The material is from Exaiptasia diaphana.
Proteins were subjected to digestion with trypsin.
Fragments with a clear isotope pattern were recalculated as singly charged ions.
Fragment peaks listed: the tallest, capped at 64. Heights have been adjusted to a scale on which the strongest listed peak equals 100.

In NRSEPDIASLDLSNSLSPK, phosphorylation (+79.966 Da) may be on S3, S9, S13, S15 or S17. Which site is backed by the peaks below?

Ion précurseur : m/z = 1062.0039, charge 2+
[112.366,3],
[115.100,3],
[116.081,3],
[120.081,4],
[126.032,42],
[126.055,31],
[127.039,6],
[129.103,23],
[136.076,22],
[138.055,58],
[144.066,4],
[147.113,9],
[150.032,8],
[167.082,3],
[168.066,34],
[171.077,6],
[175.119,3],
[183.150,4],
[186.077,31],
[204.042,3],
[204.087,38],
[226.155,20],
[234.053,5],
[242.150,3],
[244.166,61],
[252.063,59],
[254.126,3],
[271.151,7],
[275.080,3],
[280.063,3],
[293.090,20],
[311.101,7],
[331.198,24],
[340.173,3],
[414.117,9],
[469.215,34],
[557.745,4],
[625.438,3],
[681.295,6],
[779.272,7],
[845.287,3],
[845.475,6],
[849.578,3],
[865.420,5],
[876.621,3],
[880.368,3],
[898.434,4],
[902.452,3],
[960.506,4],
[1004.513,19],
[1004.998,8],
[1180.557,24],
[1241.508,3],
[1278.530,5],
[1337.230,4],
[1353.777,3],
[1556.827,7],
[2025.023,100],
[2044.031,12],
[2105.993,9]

Assigned site S3: NRS[Phospho]EPDIASLDLSNSLSPK. Putting the modification on S3 matches b6 at 779.272 and y15 at 1556.827; putting it on S9 does not. With the modification on S3 there is a fit to b6 at 779.272, y8 at 845.475 and y15 at 1556.827; with it on S13 there is not. There is a fit between b6 at 779.272, y8 at 845.475 and y15 at 1556.827 and S3, and none between b6 at 779.272, y8 at 845.475 and y15 at 1556.827 and S15.

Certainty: near certain, 99%
Peaks accounted for: y2 244.166, b4-H3PO4 469.215, y3 331.198, b11-H3PO4 1180.557, y1-H2O 129.103, y2-H2O 226.155, y1 147.113, y18²⁺ 1004.998, b6 779.272, b2 271.151, y15 1556.827, b6-H3PO4 681.295, y8 845.475, b8-H3PO4 865.420, b11 1278.530, y9 960.506, b3-H3PO4 340.173, b2-NH3 254.126